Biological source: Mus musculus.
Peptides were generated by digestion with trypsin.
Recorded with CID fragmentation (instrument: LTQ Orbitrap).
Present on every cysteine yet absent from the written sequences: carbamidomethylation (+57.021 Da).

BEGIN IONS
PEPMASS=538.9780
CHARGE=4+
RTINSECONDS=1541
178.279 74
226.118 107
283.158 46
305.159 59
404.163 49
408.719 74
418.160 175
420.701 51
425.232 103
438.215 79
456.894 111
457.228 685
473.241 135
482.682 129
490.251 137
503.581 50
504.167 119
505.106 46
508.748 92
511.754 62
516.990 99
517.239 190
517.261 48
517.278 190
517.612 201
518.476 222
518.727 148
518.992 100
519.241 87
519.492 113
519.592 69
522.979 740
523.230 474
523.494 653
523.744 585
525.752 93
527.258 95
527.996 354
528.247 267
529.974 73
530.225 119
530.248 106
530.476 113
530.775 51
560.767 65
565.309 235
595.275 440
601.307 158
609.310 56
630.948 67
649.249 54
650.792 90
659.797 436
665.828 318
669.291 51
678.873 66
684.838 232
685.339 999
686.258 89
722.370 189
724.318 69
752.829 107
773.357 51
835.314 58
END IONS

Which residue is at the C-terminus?
Arginine, i.e. R.

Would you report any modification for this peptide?
Yes, report oxidation on M1.

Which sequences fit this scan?
M[Oxidation]DKEEGEEDEEEEVQRR
Match probability: 0.99

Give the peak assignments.
408.719 is y6++; 418.160 is b7++; 473.241 is y7++; 482.682 is b8++; 522.979 is precursor-CH4SO++++; 523.230 is precursor-CH4SO++++ M+1; 595.275 is y9++; 630.948 is y15+++; 649.249 is b5; 650.792 is y10-H2O++; 659.797 is y10++; 669.291 is y16+++; 724.318 is y11++; 752.829 is y12++; 835.314 is b7

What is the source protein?
N-acetyl-beta-glucosaminyl-glycoprotein 4-beta-N-acetylgalactosaminyltransferase 1 (B4galnt4, Q766D5), residues 409 to 425.